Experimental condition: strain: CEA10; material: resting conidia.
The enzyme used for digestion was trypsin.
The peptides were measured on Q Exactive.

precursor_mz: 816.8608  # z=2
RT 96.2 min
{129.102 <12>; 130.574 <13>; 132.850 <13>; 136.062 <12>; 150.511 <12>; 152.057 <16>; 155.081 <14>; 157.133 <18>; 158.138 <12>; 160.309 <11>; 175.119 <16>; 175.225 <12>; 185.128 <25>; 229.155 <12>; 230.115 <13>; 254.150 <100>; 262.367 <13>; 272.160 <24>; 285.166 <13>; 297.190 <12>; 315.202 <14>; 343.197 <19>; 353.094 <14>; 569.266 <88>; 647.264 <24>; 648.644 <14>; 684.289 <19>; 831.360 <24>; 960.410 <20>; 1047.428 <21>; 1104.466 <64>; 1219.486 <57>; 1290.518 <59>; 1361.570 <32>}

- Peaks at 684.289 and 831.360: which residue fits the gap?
  The match is phenylalanine (F): gap 147.071, residue mass 147.068.

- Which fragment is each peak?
  254.150 b3-H2O+, 569.266 y5+, 1104.466 y10+, 1290.518 y12+, 1219.486 y11+, 1361.570 y13+, 185.128 int(LA), 831.360 y7+, 272.160 b3+, 1047.428 y9+, 960.410 y8+, 684.289 y6+, 343.197 b4+, 157.133 int(LA-CO), 175.119 y1+, 315.202 a4+

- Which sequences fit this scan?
  GTLAADGSEFDSSYGR (confidence 99%)

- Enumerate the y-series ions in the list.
  y1, y5, y6, y7, y8, y9, y10, y11, y12 and y13.